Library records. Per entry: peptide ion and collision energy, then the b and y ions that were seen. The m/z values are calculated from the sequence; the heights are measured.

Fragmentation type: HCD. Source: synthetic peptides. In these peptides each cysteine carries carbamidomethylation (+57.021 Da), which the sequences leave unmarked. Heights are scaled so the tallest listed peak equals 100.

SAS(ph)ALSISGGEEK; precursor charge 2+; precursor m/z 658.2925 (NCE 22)
147.113	4	y1
159.076	7	b2
276.155	3	y2
326.075	6	b3
397.112	8	b4
405.198	1	y3
462.219	4	y4
510.196	14	b5
519.241	15	y5
597.228	5	b6
606.273	53	y6
614.776	1	y12^2
710.312	2	b7
719.357	27	y7
797.344	2	b8
806.389	100	y8
919.473	30	y9
990.510	9	y10
1040.430	2	b11
1157.509	11	y11
1169.472	2	b12

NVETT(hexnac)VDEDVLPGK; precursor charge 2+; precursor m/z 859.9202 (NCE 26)
147.113	2	y1
214.119	37	b2
301.187	100	y3
343.161	18	b3
414.271	19	y4
444.209	8	b4
513.340	6	y5
628.366	6	y6
757.409	9	y7
872.436	28	y8
971.504	16	y9
1275.631	2	y10
1376.679	3	y11
1505.722	3	y12

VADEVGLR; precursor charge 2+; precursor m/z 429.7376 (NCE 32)
171.113	27	b2
175.119	14	y1
286.140	8	b3
288.203	2	y2
345.224	21	y3
415.182	3	b4
444.293	30	y4
573.336	36	y5
688.362	100	y6
759.400	75	y7

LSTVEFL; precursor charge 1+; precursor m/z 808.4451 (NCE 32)
132.102	52	y1
201.123	100	b2
279.170	94	y2
302.171	48	b3
401.239	24	b4
408.213	18	y3
530.282	33	b5
677.350	12	b6

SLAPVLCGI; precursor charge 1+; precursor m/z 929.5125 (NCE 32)
189.123	5	y2
201.123	26	b2
272.160	34	b3
349.154	85	y3
369.213	34	b4
462.238	43	y4
468.282	32	b5
561.307	4	y5
581.366	17	b6
658.359	100	y6
729.396	16	y7

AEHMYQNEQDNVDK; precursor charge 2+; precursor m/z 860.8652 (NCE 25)
147.113	9	y1
262.140	19	y2
338.146	40	b3
361.208	4	y3
469.186	32	b4
475.251	19	y4
590.278	11	y5
632.250	17	b5
680.765	3	b11^2
718.337	4	y6
730.299	6	b12^2
760.308	18	b6
760.825	100	y12^2
787.812	5	b13^2
825.347	10	y13^2
847.379	5	y7
874.351	4	b7
961.422	24	y8
1003.394	6	b8
1089.481	21	y9
1131.452	3	b9
1246.479	12	b10
1252.544	44	y10
1383.584	19	y11
1459.591	6	b12
1574.618	4	b13

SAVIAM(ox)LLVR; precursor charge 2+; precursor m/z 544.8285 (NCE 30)
159.076	45	b2
175.119	12	y1
258.145	62	b3
274.187	17	y2
371.229	5	b4
387.271	9	y3
416.260	11	y7^2
442.266	4	b5
465.794	6	y8^2
500.355	12	y4
647.391	27	y5
718.428	100	y6
831.512	67	y7

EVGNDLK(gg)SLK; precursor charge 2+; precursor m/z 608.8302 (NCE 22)
147.113	17	y1
229.118	29	b2
260.197	6	y2
286.140	2	b3
347.229	42	y3
400.183	3	b4
466.264	7	y7^2
494.775	55	y8^2
544.309	16	y9^2
589.367	25	y4
628.294	3	b6
702.451	19	y5
817.478	24	y6
870.432	9	b7
931.521	13	y7
957.464	1	b8
988.542	100	y8
1070.548	8	b9

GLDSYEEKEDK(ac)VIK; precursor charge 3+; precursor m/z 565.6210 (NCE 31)
147.113	15	y1
171.113	26	b2
260.197	15	y2
286.140	5	b3
359.265	3	y3
373.172	2	b4
451.271	2	y7^2
515.793	4	y8^2
529.371	7	y4
580.314	6	y9^2
583.746	4	b10^2
644.398	6	y5
661.846	18	y10^2
705.362	32	y11^2
762.875	100	y12^2
773.440	12	y6
901.535	12	y7
1030.578	11	y8
1159.620	8	y9
1166.485	4	b10

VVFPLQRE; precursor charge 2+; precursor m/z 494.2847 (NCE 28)
199.144	47	b2
304.162	1	y2
321.682	44	y5^2
346.213	4	b3
395.216	52	y6^2
432.220	4	y3
545.304	12	y4
642.357	100	y5
789.425	73	y6
888.494	5	y7

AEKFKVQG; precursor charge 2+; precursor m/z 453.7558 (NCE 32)
201.087	59	b2
204.098	33	y2
303.166	26	y3
329.182	12	b3
352.211	10	b6^2
353.716	62	y6^2
416.240	4	b7^2
418.237	9	y7^2
431.261	45	y4
476.250	28	b4
578.330	100	y5
604.345	8	b5
703.414	13	b6
706.425	98	y6
835.467	12	y7